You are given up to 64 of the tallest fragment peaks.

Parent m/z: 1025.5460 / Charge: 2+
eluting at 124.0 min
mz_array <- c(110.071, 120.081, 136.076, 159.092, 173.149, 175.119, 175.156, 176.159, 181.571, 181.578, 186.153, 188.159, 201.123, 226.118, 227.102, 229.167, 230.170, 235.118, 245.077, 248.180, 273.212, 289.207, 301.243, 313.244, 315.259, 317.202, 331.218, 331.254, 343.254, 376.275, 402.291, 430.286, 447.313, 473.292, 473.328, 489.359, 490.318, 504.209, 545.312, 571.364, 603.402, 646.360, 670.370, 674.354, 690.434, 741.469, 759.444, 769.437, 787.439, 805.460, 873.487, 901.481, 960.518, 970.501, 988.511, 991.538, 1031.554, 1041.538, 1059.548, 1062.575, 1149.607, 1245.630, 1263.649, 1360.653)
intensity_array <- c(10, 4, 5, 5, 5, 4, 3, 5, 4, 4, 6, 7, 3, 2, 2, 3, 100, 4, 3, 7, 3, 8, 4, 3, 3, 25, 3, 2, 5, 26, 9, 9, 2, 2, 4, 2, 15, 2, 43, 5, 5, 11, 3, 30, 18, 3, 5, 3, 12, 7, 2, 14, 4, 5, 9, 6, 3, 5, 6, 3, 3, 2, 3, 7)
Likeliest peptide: [TMT6plex]-SIDELNSAWDSLNK[TMT6plex] - secure
Mass error: -0.5 ppm; Intensity explained: 77%; Backbone bonds with an ion: 13 of 13; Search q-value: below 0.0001; Taxon: Mus musculus
Peak annotations: imm(W) = 159.09; int SL = 201.12; tag ion = 230.17; int DE = 245.08; a1 = 289.21; b1 = 317.20; y1 = 376.28; a2 = 402.29; b2 = 430.29; y2-NH3 = 473.29; y2 = 490.32; b3 = 545.31; y3 = 603.40; a4 = 646.36; b4 = 674.35; y4 = 690.43; a5 = 759.44; b5 = 787.44; y5 = 805.46; a6 = 873.49; b6 = 901.48; a7 = 960.52; b7-H2O = 970.50; b7 = 988.51; y6 = 991.54; a8 = 1031.55; b8-H2O = 1041.54; b8 = 1059.55; y7 = 1062.58; y8 = 1149.61; b9 = 1245.63; y9 = 1263.65; b10 = 1360.65

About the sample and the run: Sample origin: Mus musculus. Conditions of this sample: strain: C57BL/6J background; material: hippocampus; time: postnatal day 20; extract: total proteome (phospho-enrichment flow-through), high-pH reversed-phase fraction; tmt mix: 5 control and 5 Ndr1/2 double knockout hippocampi; fraction: high-pH fraction 4. The proteins had been digested by trypsin. The mass spectrometer used was Orbitrap Eclipse, with HCD as the fragmentation method.